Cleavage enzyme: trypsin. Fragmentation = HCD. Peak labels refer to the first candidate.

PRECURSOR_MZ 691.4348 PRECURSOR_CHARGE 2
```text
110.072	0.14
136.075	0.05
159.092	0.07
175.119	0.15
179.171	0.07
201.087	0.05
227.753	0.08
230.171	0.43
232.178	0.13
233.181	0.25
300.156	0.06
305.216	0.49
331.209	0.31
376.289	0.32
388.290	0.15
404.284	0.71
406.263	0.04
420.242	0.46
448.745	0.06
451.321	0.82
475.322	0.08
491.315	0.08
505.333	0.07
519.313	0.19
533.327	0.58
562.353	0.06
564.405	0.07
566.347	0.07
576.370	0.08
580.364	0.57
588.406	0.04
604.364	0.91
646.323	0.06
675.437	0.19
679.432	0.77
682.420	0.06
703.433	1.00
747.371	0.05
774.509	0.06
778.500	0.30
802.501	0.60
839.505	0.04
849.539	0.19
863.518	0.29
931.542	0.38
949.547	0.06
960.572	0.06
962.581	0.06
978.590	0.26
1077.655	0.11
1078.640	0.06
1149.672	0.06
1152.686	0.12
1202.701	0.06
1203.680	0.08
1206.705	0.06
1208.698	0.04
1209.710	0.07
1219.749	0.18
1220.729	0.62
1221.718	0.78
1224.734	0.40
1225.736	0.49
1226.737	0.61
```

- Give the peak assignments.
  y1+ (451.321); y2+ (580.364); y3+ (679.432); y4+ (778.500); y5+ (849.539); y6+ (978.590); b1+ (404.284); b2+ (533.327); b3+ (604.364); b4+ (703.433); b5+ (802.501); b6+ (931.542); y2-H2O+ (562.353); y6-H2O+ (960.572); a1+ (376.289); a2+ (505.333); a3+ (576.370); a4+ (675.437); a5+ (774.509); int(EA) (201.087); int(EAV) (300.156); cleaved tag (305.216)

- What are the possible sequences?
  - [TMTpro]-VEAVVEK[TMTpro], probability 99%

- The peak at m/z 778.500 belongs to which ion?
  The peak at m/z 778.500 belongs to y4+, i.e. the last 4 residues (VVEK), charge 1+.

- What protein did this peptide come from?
  Bifunctional polynucleotide phosphatase/kinase (PNKP, Q96T60), residues 236 to 242.

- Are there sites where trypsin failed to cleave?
  Missed sites: 0.